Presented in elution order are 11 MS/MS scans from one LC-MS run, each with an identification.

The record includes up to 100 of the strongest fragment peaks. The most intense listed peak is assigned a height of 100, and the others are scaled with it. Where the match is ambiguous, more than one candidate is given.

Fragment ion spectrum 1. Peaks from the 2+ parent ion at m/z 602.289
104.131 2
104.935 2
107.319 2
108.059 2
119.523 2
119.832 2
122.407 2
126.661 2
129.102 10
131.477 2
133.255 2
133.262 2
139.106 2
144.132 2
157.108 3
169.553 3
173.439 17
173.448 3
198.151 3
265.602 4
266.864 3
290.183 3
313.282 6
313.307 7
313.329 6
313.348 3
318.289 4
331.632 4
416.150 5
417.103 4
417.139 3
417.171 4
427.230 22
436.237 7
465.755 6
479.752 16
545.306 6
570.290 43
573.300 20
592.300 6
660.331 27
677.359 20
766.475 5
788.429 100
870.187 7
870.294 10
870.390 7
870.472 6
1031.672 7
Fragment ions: y3+ +M[Oxidation]SY 416.150, b5+ 573.300, b6+ +S 660.331, b7+ +K 788.429, a5+ 545.306, parent-CH4SO++ 570.290
Potential peptides:
- RESSLSKM[Oxidation]SY, probability 90%
Modifications: oxidation on M8 | Explained intensity: 46% | Bond coverage: 3 of 9 | Protein: Transmembrane protein 59 (TMEM59, Q9BXS4) | Order not fixed by the main ion series: R1-L5, M8-Y10

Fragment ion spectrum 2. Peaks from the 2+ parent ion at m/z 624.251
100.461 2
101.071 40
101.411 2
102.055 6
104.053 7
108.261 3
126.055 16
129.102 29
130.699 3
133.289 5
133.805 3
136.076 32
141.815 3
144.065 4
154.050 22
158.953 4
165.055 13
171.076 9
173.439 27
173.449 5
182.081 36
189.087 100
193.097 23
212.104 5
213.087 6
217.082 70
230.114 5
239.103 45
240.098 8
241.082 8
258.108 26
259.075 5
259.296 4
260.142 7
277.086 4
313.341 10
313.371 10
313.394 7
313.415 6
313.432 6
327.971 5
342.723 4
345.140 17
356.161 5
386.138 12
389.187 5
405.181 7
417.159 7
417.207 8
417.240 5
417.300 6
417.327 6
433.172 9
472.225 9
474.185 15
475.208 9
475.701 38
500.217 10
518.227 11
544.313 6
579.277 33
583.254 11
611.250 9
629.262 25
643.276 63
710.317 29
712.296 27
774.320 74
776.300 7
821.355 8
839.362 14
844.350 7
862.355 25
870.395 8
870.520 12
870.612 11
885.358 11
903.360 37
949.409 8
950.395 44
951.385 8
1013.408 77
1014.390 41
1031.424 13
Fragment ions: y1+ +Y 182.081, y2+ +G 239.103, y3+ +M[Oxidation] 386.138, y5+ +KE 643.276, y6+ +M 774.320, y7+ +E 903.360, y8+ +Q 1031.424, b2+ +SE 217.082, b3+ +Q 345.140, b4+ +E 474.185, b7+ +MKE 862.355, y5-CH4SO+ 579.277, y6-CH4SO+ 710.317, y7-CH4SO+ 839.362, y7-H2O+ 885.358, y8-H2O+ 1013.408, y8-NH3+ 1014.390, b7-H2O+ 844.350, a2+ 189.087, internal EQ-CO 230.114, internal EQ-H2O 240.098, internal EQ 258.108, internal EM[Oxidation]-H2O 259.075, internal MK 260.142, internal EM[Oxidation] 277.086, internal EMK 389.187, internal KEM[Oxidation] 405.181, internal EMKE 518.227, immonium Q 101.071, immonium E 102.055, immonium M 104.053, immonium Y 136.076
Potential peptides:
- SEQEMKEM[Oxidation]GY, probability 99%
Modifications: oxidation on M8 | Explained intensity: 62% | Bond coverage: 7 of 9 | Protein: Butyrophilin subfamily 3 member A2 (BTN3A2, P78410) | Order not fixed by the main ion series: S1-E2, K6-E7

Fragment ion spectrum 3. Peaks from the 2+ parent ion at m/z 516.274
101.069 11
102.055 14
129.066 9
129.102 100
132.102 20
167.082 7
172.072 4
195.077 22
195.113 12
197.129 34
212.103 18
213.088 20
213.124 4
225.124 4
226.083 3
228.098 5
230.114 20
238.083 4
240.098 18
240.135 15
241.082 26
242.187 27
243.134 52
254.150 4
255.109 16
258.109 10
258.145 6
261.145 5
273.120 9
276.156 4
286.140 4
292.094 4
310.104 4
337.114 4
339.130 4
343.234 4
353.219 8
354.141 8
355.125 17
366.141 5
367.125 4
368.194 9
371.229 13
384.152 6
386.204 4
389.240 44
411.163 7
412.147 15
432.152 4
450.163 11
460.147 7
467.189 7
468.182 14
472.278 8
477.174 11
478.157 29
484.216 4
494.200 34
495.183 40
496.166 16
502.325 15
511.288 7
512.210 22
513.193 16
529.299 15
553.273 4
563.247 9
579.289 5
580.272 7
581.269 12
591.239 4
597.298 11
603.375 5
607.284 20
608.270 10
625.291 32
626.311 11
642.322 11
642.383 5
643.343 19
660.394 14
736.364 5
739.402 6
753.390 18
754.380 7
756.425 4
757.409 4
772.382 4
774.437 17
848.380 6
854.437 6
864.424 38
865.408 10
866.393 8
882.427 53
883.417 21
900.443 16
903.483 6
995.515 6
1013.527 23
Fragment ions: y1+ +I 132.102, y2+ +E 261.145, y3+ +K 389.240, y4+ +L 502.325, y5+ +T 603.375, y6+ +G 660.394, y7+ +N 774.437, y8+ +E 903.483, b2+ +QE 258.109, b7++ 386.204, b8+ +E 900.443, y2-H2O+ 243.134, y3-H2O+ 371.229, y6-H2O+ 642.383, y7-H2O+ 756.425, y7-NH3+ 757.409, b2-H2O+ 240.098, b2-NH3+ 241.082, b3-H2O+ 354.141, b3-NH3+ 355.125, b4-H2O+ 411.163, b4-NH3+ 412.147, b5-H2O+ 512.210, b5-NH3+ 513.193, b6-H2O+ 625.291, b7-H2O+ 753.390, b7-NH3+ 754.380, b8-H2O+ 882.427, b8-NH3+ 883.417, a1+ 101.069, a2+ 230.114, internal NGT-H2O 255.109, internal NGT 273.120, internal TLK 343.234, internal TLKE 472.278, immonium E 102.055
Potential peptides:
- QENGTLKEI, probability 99%
Modifications: none | Explained intensity: 42% | Bond coverage: 8 of 8 | Protein: Centromere protein F (CENPF, P49454) | Order not fixed by the main ion series: none

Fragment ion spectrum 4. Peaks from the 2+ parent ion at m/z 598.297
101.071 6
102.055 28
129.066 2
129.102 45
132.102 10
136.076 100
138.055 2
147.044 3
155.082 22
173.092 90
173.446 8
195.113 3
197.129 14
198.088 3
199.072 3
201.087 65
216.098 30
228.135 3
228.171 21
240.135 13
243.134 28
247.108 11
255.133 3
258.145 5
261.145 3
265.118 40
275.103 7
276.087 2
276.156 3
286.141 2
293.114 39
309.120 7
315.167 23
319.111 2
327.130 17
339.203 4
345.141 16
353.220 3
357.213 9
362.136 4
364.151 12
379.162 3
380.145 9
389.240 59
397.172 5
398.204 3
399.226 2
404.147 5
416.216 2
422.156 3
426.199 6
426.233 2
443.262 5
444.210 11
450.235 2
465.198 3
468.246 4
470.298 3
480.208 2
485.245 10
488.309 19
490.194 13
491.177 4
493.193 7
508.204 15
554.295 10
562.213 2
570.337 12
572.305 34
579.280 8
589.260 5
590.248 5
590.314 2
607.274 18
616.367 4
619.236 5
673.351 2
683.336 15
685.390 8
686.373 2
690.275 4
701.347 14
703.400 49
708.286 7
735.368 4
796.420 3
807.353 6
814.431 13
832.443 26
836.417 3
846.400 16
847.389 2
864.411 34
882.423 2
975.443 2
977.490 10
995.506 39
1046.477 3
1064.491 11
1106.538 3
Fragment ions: y1+ +I 132.102, y2+ +E 261.145, y3+ +K 389.240, y4+ +V 488.309, y5+ +Q 616.367, y6+ +S 703.400, y7+ +E 832.443, y8+ +Y 995.506, b2+ +AE 201.087, b3+ +Y 364.151, b4+ +E 493.193, b6+ +SQ 708.286, b7+ +V 807.353, b9+ +KE 1064.491, y2-H2O+ 243.134, y4-H2O+ 470.298, y6-H2O+ 685.390, y6-NH3+ 686.373, y7-H2O+ 814.431, y8-H2O+ 977.490, y9-H2O+ 1106.538, b5-H2O+ 562.213, b6-H2O+ 690.275, b9-H2O+ 1046.477, a2+ 173.092, a4+ 465.198, internal SQ-H2O 198.088, internal SQ 216.098, internal QV 228.135, internal VK 228.171, internal KE-H2O 240.135, internal KE 258.145, internal EY-CO 265.118, internal EY-H2O 275.103, internal EY 293.114, internal SQV 315.167, internal ESQ-H2O 327.130, internal VKE-H2O 339.203, internal ESQ 345.141, internal VKE 357.213, internal YES-H2O 362.136, internal YES 380.145, internal EYE-H2O 404.147, internal EYE 422.156, internal SQVK 443.262, internal ESQV 444.210, internal YESQ 508.204, immonium Q 101.071, immonium E 102.055, immonium Y 136.076
Potential peptides:
- AEYESQVKEI, probability 99%
Modifications: none | Explained intensity: 70% | Bond coverage: 8 of 9 | Protein: SLIT-ROBO Rho GTPase-activating protein 1 (SRGAP1, Q7Z6B7) | Order not fixed by the main ion series: A1-E2

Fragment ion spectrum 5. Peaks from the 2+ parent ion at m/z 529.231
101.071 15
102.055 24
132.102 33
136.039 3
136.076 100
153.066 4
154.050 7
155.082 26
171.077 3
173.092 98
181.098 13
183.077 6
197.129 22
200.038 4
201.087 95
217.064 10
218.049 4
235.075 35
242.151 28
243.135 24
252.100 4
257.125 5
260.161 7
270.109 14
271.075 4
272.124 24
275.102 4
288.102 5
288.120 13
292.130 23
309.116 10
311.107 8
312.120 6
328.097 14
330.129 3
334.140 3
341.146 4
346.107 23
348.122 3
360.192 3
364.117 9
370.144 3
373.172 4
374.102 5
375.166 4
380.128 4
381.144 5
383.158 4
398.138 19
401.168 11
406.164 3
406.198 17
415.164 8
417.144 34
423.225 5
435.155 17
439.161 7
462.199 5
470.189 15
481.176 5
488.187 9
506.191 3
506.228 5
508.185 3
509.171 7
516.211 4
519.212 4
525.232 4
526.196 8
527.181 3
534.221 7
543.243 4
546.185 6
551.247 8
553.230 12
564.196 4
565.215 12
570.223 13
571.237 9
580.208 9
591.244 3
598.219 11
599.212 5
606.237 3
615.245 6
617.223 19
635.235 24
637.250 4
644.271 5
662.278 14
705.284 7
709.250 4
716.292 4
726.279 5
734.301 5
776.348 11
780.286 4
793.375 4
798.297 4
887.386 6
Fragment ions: y1+ +I 132.102, y2+ +Q 260.161, y3+ +Y 423.225, b2+ +AE 201.087, b3+ +A 272.124, b4+ +E 401.168, b6+ +SM[Oxidation] 635.235, b7+ +Y 798.297, y2-H2O+ 242.151, y2-NH3+ 243.135, y3-NH3+ 406.198, y4-NH3+ 553.230, y7-CH4SO+ 793.375, b2-H2O+ 183.077, b4-H2O+ 383.158, b5-H2O+ 470.189, b6-CH4SO+ 571.237, b6-H2O+ 617.223, b7-CH4SO+ 734.301, b7-H2O+ 780.286, a2+ 173.092, a4+ 373.172, internal SM[Oxidation]-H2O 217.064, internal SM[Oxidation] 235.075, internal AES-H2O 270.109, internal AES 288.120, internal YQ 292.130, internal M[Oxidation]Y 311.107, internal EAE-H2O 312.120, internal EAE 330.129, internal ESM[Oxidation]-H2O 346.107, internal ESM[Oxidation] 364.117, internal SM[Oxidation]Y-H2O 380.128, internal SM[Oxidation]Y 398.138, internal AESM[Oxidation] 435.155, internal M[Oxidation]YQ 439.161, internal SM[Oxidation]YQ 526.196, internal ESM[Oxidation]Y 527.181, immonium Q 101.071, immonium E 102.055, immonium Y 136.076
Potential peptides:
- AEAESM[Oxidation]YQI, probability 99%
Modifications: oxidation on M6 | Explained intensity: 66% | Bond coverage: 6 of 8 | Protein: Keratin, type II cytoskeletal 8 (KRT8, P05787) | Order not fixed by the main ion series: A1-E2, S5-M6

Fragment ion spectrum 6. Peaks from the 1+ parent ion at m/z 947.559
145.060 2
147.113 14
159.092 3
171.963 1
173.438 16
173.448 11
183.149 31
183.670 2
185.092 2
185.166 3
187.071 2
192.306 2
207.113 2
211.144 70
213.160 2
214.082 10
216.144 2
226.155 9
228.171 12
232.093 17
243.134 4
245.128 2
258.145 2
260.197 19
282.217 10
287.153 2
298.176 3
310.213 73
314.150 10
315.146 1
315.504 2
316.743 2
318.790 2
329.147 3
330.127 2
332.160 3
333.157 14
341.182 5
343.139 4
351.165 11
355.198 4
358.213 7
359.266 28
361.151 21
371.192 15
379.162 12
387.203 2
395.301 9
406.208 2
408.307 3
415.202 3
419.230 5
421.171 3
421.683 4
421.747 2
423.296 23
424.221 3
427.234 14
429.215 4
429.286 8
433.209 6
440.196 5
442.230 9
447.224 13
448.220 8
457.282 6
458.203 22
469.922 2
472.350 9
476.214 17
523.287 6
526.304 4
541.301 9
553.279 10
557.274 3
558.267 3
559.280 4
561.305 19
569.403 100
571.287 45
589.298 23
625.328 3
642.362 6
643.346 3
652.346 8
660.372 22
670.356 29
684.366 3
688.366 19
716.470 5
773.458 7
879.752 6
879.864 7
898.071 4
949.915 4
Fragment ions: y1+ +K 147.113, y2+ +L 260.197, y3+ +V 359.266, y4+ +L 472.350, y5+ +P 569.403, y6+ +F 716.470, b2+ +SG 145.060, b3+ +S 232.093, b4+ +F 379.162, b5+ +P 476.214, b6+ +L 589.298, b7+ +V 688.366, b4-H2O+ 361.151, b5-H2O+ 458.203, b6-H2O+ 571.287, b7-H2O+ 670.356, a4+ 351.165, a5+ 448.220, a6+ 561.305, a7+ 660.372, internal PLV 310.213, internal SFP-H2O 314.150, internal SFP 332.160, internal FPL 358.213, internal PLVL 423.296, internal FPLV 457.282
Potential peptides:
- SGSFPLVLK, probability 99%
Modifications: none | Explained intensity: 56% | Bond coverage: 7 of 8 | Protein: Thyrotroph embryonic factor (TEF, Q10587) | Order not fixed by the main ion series: S1-G2

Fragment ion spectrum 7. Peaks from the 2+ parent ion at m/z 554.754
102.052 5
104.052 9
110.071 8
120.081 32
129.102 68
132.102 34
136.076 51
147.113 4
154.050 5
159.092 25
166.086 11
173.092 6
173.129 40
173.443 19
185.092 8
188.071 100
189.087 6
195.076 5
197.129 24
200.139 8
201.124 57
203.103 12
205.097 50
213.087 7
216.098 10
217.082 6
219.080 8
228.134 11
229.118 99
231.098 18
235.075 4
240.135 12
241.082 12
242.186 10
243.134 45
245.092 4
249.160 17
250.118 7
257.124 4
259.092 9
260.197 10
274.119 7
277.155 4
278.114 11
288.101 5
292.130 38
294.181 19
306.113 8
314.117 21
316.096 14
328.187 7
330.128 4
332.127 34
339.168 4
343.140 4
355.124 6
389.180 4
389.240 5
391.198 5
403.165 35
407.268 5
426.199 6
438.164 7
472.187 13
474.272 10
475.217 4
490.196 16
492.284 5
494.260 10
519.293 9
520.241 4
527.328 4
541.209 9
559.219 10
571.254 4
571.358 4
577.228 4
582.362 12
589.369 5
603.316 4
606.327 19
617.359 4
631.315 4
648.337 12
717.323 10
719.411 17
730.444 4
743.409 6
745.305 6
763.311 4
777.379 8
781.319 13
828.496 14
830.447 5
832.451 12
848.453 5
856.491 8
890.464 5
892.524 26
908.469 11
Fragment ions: y1+ +W 205.097, y2+ +S 292.130, y7+ 781.319, b2+ +VE 229.118, b3+ +V 328.187, y2-H2O+ 274.119, y7-CH4SO+ 717.323, y7-H2O+ 763.311, b5-H2O+ 494.260, a2+ 201.124, internal SM[Oxidation]A-H2O 288.101, internal SM[Oxidation]A 306.113, internal PSM[Oxidation]-H2O 314.117, internal PSM[Oxidation] 332.127, internal PSM[Oxidation]A 403.165, internal PSM[Oxidation]AS 490.196, internal PSM[Oxidation]ASS 577.228, immonium M 104.052, immonium W 159.092
Potential peptides:
- VEVPSM[Oxidation]ASSW, probability 90%
Modifications: oxidation on M6 | Explained intensity: 31% | Bond coverage: 4 of 9 | Protein: Serine/arginine repetitive matrix protein 2 (SRRM2, Q9UQ35) | Order not fixed by the main ion series: V1-E2, P4-S8

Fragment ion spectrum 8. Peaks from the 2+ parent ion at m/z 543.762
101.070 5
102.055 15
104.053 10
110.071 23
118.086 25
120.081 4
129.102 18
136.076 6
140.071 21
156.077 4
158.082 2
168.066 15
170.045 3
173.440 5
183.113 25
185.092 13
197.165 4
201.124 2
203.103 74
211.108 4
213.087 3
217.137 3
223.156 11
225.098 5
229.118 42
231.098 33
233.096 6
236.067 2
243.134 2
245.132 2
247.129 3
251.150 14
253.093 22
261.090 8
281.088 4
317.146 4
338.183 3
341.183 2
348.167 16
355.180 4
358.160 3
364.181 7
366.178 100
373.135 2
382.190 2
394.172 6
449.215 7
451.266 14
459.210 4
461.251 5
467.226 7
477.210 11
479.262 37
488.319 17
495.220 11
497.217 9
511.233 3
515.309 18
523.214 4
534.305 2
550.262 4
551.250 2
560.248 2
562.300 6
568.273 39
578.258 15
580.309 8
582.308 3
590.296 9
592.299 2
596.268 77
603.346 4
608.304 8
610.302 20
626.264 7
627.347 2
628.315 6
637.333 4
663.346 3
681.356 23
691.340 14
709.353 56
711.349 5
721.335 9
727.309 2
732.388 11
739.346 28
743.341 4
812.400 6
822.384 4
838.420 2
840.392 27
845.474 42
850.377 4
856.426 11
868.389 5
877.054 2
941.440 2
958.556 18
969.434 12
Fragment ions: y1+ +V 118.086, y2+ +E 247.129, y5+ +HIM 628.315, y6+ +D 743.341, y7+ +L 856.426, b2+ +TE 231.098, b4+ +LD 459.210, b5+ +H 596.268, b6+ +I 709.353, b6++ 355.180, b7+ +M 840.392, b8+ +E 969.434, y2-H2O+ 229.118, y5-H2O+ 610.302, y7-H2O+ 838.420, b2-H2O+ 213.087, b5-H2O+ 578.258, b6-H2O+ 691.340, b7-H2O+ 822.384, a2+ 203.103, a5+ 568.273, a6+ 681.356, a7+ 812.400, a8+ 941.440, internal ELD 358.160, internal LDH 366.178, internal HIM 382.190, internal LDHI 479.262, internal ELDH 495.220, internal DHIM 497.217, internal HIME 511.233, immonium E 102.055, immonium M 104.053, immonium H 110.071
Potential peptides:
- TELDHIMEV, probability 99%
Modifications: none | Explained intensity: 58% | Bond coverage: 7 of 8 | Protein: SERTA domain-containing protein 2 (SERTAD2, Q14140) | Order not fixed by the main ion series: T1-E2

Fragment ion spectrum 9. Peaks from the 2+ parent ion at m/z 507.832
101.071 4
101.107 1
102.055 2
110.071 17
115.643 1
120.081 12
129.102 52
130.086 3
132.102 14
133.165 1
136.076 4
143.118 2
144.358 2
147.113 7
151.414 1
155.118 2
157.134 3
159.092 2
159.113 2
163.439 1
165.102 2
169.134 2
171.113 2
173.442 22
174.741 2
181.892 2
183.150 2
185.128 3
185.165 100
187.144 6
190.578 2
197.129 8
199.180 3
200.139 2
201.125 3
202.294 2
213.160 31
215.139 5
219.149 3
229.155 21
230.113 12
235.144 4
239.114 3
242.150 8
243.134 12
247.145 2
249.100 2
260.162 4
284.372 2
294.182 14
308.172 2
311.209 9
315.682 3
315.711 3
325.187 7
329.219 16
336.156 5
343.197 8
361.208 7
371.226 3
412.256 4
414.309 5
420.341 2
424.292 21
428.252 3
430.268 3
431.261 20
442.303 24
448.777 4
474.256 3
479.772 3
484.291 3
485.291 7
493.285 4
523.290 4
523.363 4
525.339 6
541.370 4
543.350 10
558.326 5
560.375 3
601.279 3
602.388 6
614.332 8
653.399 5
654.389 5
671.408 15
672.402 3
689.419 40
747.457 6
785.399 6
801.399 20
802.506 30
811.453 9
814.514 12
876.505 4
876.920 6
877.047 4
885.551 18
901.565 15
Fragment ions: y1+ +I 132.102, y2+ +Q 260.162, y3+ +T 361.208, y5+ +KL 602.388, y6+ +S 689.419, y7+ +I 802.506, y8+ +V 901.565, b2+ +IV 213.160, b5+ +ISK 541.370, y2-H2O+ 242.150, y2-NH3+ 243.134, y3-H2O+ 343.197, y6-H2O+ 671.408, b5-H2O+ 523.363, a2+ 185.165, internal ISK-H2O 311.209, internal ISK 329.219, internal SKLT 430.268, internal ISKL 442.303, immonium Q 101.071, immonium K 101.107
Potential peptides:
- IVISKLTQI, probability 99%
Modifications: none | Explained intensity: 42% | Bond coverage: 8 of 8 | Protein: Protein Red (IK, Q13123) | Order not fixed by the main ion series: none

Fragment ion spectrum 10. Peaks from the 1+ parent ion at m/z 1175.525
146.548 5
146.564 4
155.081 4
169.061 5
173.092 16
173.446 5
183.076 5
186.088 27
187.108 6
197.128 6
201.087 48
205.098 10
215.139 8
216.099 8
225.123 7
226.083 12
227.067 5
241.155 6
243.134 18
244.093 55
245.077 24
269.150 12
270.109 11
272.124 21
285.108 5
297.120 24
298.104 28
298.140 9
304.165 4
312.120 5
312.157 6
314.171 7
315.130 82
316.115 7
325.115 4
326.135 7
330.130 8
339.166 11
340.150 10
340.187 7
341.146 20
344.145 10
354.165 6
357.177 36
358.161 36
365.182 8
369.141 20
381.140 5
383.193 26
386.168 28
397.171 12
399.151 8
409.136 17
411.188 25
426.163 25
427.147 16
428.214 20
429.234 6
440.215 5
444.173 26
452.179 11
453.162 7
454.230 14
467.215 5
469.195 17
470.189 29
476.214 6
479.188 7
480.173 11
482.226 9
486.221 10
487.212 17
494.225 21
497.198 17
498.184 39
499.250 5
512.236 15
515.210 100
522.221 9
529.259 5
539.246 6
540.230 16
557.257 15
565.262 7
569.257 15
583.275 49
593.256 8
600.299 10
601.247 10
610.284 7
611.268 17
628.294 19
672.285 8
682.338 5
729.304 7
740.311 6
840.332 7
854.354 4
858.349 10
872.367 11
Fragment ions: y1+ +W 205.098, y2+ +V 304.165, b2+ +AE 201.087, b3+ +A 272.124, b4+ +N 386.168, b5+ +E 515.210, b6+ +I 628.294, b8+ +ED 872.367, b5-H2O+ 497.198, b5-NH3+ 498.184, b6-H2O+ 610.284, b6-NH3+ 611.268, b7-NH3+ 740.311, b8-H2O+ 854.354, a2+ 173.092, a5+ 487.212, a6+ 600.299, internal EAN-H2O 297.120, internal EAN 315.130, internal EDV-H2O 326.135, internal NEI-H2O 339.166, internal IED-H2O 340.150, internal EDV 344.145, internal NEI 357.177, internal IED 358.161, internal ANEI 428.214, internal EANE 444.173, internal NEIE 486.221
Potential peptides:
- AEANEIEDVW, probability 99%
Modifications: none | Explained intensity: 43% | Bond coverage: 7 of 9 | Protein: NFX1-type zinc finger-containing protein 1 (ZNFX1, Q9P2E3) | Order not fixed by the main ion series: A1-E2, E7-D8

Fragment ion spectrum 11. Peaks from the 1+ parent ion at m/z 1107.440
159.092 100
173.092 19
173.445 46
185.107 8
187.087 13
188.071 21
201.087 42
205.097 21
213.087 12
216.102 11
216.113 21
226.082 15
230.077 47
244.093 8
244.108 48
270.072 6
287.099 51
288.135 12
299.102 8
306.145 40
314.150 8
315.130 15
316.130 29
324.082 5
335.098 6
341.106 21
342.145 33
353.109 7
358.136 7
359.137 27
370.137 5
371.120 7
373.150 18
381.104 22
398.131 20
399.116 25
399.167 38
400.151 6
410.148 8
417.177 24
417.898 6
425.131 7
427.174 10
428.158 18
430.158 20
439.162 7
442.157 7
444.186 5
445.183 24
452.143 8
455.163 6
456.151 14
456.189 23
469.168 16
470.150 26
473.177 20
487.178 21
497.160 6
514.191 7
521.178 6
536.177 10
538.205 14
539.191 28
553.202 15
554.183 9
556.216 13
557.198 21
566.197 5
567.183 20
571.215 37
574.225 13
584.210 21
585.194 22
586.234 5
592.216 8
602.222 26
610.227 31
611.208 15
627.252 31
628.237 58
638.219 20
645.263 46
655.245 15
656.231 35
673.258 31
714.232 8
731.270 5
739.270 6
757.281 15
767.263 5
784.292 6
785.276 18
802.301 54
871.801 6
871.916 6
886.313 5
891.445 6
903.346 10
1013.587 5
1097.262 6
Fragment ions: y1+ +W 205.097, y2+ +T 306.145, b2+ +AE 201.087, b3+ +N 315.130, b4+ +D 430.158, b5+ +G 487.178, b6+ +W 673.258, b7+ +E 802.301, b8+ +T 903.346, y1-H2O+ 187.087, y2-H2O+ 288.135, y3-H2O+ 417.177, b5-H2O+ 469.168, b5-NH3+ 470.150, b6-H2O+ 655.245, b6-NH3+ 656.231, b7-H2O+ 784.292, b7-NH3+ 785.276, a2+ 173.092, a6+ 645.263, internal NDG 287.099, internal DGW 359.137, internal GWE 373.150, internal NDGW 473.177, immonium W 159.092
Potential peptides:
- AENDGWETW, probability 99%
Modifications: none | Explained intensity: 38% | Bond coverage: 7 of 8 | Protein: DNA repair protein REV1 (REV1, Q9UBZ9) | Order not fixed by the main ion series: A1-E2

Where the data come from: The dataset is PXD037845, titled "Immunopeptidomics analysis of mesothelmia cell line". Species sampled: Homo sapiens. No protease step here; the peptides were measured undigested. Acquired on Orbitrap Fusion.